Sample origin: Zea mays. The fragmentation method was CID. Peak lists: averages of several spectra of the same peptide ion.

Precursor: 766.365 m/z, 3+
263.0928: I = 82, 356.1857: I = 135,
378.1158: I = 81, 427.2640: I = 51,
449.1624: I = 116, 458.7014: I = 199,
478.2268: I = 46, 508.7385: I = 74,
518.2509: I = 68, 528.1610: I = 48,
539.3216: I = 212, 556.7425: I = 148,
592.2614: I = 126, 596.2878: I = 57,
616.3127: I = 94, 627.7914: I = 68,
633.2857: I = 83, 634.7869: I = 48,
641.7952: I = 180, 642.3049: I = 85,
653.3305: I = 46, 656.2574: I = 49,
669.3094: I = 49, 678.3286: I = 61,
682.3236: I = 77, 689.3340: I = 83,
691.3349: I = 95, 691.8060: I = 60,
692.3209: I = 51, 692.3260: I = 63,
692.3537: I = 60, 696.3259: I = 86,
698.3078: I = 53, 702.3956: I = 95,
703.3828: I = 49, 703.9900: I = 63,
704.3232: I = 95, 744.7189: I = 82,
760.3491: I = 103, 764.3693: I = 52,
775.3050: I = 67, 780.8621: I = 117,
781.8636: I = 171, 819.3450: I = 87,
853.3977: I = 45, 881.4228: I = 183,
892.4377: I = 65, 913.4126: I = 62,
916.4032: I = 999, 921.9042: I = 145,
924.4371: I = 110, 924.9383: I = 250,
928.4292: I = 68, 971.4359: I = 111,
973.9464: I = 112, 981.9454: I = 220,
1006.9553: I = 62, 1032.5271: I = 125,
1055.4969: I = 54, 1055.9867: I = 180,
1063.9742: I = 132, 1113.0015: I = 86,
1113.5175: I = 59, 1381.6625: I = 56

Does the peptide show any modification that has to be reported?
Yes, record carbamidomethylation on C6, carbamidomethylation on C11 and deamidation on N16.

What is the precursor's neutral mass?
By the relation M = (m/z − 1.00728) × 3, M is 2296.073 Da.

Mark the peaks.
* 518.2509 = y5
* 633.2857 = y6 +N[+0.9840]
* 819.3450 = y7 +W
* 916.4032 = y8 +P
* 458.7014 = y8(2+)
* 921.9042 = y16(2+)
* 971.4359 = y17(2+) +V
* 1006.9553 = y18(2+) +A
* 1063.9742 = y19(2+) +N
* 356.1857 = b4
* 853.3977 = b8
* 592.2614 = b11(2+) +LGC[+57.0215]
* 641.7952 = b12(2+) +V
* 1381.6625 = b13 +V
* 691.3349 = b13(2+)
* 698.3078 = b7-H2O
* 682.3236 = b13-H2O(2+)
* 760.3491 = prec-H2O(3+)
* 656.2574 = PWN[+0.9840]GAE internal
* 642.3049 = b12(2+) 13C

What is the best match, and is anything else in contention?
GINAVC[+57.0215]THLGC[+57.0215]VVPWN[+0.9840]GAENK (95%)

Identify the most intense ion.
The ion at m/z 916.4032 is y8, corresponding to the last 8 residues (PWNGAENK), charge 1+.